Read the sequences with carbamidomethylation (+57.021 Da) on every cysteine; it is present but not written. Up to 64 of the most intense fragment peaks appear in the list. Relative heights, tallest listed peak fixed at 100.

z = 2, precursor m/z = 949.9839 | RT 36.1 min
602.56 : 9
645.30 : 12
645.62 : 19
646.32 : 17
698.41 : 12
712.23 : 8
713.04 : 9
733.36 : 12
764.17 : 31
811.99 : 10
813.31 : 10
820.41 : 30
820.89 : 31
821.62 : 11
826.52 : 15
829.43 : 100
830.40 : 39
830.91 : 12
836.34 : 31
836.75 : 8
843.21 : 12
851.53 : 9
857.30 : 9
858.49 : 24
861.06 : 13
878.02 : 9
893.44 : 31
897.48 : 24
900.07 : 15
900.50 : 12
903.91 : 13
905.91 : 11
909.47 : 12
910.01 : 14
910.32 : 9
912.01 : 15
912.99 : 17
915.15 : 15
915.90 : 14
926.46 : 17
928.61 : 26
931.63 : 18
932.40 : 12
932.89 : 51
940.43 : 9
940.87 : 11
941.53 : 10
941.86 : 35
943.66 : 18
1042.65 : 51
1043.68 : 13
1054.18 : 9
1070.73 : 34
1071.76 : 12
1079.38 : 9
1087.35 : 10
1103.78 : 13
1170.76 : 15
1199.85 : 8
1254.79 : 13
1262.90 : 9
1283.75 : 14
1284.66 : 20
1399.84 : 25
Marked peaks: 645.62 = y6; 829.43 = y8 +PS; 943.66 = y9 +N; 1042.65 = y10 +V; 1170.76 = y11 +Q; 1283.75 = y12 +L; 764.17 = y14^2 +KD; 820.89 = y15^2 +I; 1070.73 = b10; 1254.79 = b12 +PS; 830.40 = y8 13C; 1043.68 = y10 13C; 1071.76 = b10 13C
Putative peptide: GSDIKDLQVNPSPSAQSR
Confidence: 99%
Modified residues: none
Bonds covered: 8 of 17
Measured neutral mass: 1897.953 Da
Stretches of unproven order: G1-D3, K5-D6, P11-S12, P13-R18

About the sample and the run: The sample was obtained from Arabidopsis thaliana. The study searches for proteins interacting with ARGONAUTE 1 (AGO1) in Arabidopsis seedlings grown under copper deficiency or copper sufficiency. Twin-Strep-tagged AGO1 complexes from independent transgenic lines were affinity purified and identified by tandem MS, with a TST-GFP line as a control for nonspecific binding. Sample conditions: strain: Col-0; material: seedlings; time: 12 days growth; extract: Strep-Tactin affinity purification of TST-AGO1 complexes. enzyme=trypsin. Acquisition: CID on Orbitrap Fusion. Fragment m/z values are accurate only to about 0.5.